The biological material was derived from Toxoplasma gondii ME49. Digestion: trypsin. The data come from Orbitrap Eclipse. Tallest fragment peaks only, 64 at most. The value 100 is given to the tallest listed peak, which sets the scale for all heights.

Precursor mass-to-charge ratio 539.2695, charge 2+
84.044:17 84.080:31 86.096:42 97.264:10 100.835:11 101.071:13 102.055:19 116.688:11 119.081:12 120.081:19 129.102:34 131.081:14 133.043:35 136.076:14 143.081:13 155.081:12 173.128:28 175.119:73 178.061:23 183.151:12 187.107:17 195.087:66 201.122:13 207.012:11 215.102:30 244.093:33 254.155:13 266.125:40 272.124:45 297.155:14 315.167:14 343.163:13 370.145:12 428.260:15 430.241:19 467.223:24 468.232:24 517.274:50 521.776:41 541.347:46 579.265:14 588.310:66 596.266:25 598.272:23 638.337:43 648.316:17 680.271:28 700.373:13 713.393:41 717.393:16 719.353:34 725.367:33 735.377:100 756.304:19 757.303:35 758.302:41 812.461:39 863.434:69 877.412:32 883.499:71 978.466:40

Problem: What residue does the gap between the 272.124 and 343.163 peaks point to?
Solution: They sit 71.039 apart, and that matches alanine (A) (residue mass 71.037).

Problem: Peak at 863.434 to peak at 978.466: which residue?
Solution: It works out to 115.032, which fits aspartate (D) (residue mass 115.027).

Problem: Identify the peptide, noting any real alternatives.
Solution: VDGAFASSAPR
Chance of being right: 0.99

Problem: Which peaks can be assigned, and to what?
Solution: y1 at 175.119 | y4 at 430.241 | y5 at 517.274 | y6 at 588.310 | y7 at 735.377 | y9 at 863.434 | y10 at 978.466 | b2 at 215.102 | b3 at 272.124 | b4 at 343.163 | a2 at 187.107 | a4 at 315.167 | internal DGA at 244.093 | F immonium at 120.081

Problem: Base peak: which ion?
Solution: mz=735.377; ion=y7; description=the last 7 residues (FASSAPR), charge 1+

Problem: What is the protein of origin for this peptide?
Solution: Phosphatidylinositol-4-phosphate 5-kinase (TGME49_230490, S8F6A4), residues 486 to 496.

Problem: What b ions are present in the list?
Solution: b2, b3 and b4.

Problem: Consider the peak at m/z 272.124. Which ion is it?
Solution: The ion at m/z 272.124 is b3, corresponding to the first 3 residues (VDG), charge 1+.